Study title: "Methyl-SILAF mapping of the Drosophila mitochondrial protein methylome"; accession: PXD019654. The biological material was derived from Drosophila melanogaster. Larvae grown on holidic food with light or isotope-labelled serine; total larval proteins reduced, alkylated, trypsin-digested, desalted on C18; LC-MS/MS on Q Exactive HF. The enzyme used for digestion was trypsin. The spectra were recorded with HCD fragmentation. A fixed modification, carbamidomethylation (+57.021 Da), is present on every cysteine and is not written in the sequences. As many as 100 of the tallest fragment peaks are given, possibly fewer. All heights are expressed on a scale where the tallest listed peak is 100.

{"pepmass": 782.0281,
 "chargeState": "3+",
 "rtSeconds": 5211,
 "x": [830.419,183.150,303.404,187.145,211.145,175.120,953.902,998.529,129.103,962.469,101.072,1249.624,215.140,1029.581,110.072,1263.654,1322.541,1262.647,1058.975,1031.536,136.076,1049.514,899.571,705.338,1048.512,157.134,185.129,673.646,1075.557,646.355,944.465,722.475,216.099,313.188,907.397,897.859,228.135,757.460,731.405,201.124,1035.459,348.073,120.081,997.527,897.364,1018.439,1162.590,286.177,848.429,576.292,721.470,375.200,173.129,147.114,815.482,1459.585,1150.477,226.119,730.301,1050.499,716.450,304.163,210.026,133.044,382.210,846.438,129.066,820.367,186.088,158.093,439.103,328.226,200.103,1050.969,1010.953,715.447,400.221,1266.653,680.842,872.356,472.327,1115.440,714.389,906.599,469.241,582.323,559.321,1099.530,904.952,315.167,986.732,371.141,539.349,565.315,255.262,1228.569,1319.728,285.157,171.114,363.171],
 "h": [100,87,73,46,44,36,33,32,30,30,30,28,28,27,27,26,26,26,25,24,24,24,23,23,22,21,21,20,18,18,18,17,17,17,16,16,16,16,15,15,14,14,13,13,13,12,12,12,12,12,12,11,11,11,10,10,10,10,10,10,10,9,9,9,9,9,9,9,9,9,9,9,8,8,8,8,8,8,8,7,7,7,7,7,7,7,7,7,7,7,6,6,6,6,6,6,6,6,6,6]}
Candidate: AGVPIINGYHGDDQSDECLQR [firm]
Modifications: only the fixed ones
Molecular formula: C97H150N30O36S
Matched intensity: 23%
Bond coverage: 13 of 20
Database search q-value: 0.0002
Organism: Drosophila melanogaster
Measured neutral mass: 2343.062 Da
Specificity: one end was not made by the enzyme
Residues whose order the peaks leave open: A1-G2, P4-I5, N7-Y9, G11-D12, C18-Q20
Identified fragments: [(175.120, "y1 +R"), (576.292, "y4 +CLQ"), (705.338, "y5 +E"), (820.367, "y6 +D"), (907.397, "y7 +S"), (1035.459, "y8 +Q"), (1150.477, "y9 +D"), (1322.541, "y11 +GD"), (1459.585, "y12 +H"), (730.301, "y12^2+"), (897.364, "y15^2+ +NGY"), (953.902, "y16^2+ +I"), (1058.975, "y18^2+ +PI"), (129.066, "b2 +AG"), (228.135, "b3 +V"), (158.093, "y1-NH3"), (1018.439, "y8-NH3"), (101.072, "a2"), (285.157, "internal ING"), (110.072, "Imm-H"), (133.044, "Imm-C(cam)"), (136.076, "Imm-Y"), (897.859, "y15^2+ iso1")]